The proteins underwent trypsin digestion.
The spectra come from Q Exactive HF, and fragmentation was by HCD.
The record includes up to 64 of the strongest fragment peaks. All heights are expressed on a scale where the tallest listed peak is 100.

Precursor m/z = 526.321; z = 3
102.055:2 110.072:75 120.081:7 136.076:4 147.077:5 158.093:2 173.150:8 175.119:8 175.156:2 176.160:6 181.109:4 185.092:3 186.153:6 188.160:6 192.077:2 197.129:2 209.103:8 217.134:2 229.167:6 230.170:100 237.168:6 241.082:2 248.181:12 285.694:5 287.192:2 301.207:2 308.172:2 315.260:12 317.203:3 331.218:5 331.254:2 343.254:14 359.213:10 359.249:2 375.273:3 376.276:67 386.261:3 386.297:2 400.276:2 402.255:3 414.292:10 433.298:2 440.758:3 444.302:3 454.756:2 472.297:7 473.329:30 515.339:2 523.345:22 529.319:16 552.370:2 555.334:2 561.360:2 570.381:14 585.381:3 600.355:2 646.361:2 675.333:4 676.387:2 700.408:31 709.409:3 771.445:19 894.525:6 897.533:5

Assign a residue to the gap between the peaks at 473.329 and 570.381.
The observed gap, 97.052, agrees with the residue mass of proline (P), 97.053.

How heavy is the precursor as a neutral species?
1575.941 Da, i.e. (m/z − 1.00728) × 3.

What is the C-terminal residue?
K = lysine.

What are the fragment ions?
ion	m/z
y1	376.276
y2	473.329
y2++	237.168
y3	570.381
y3++	285.694
b1	359.213
b2	472.297
b3	585.381
b4	700.408
b5	771.445
b6++	454.756
y1-NH3	359.249
y3-H2O	552.370
a1	331.218
a2	444.302
int AH-CO	181.109
int VP	197.129
int AH	209.103
int AHV	308.172
immonium E	102.055
immonium H	110.072
tag ion	230.170

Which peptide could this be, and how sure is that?
#1 (tmt)-EILDAHVPPK(tmt), 0.99

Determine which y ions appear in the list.
y1, y2 and y3.

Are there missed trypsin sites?
There are none.

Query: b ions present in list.
b1, b2, b3, b4, b5 and b6.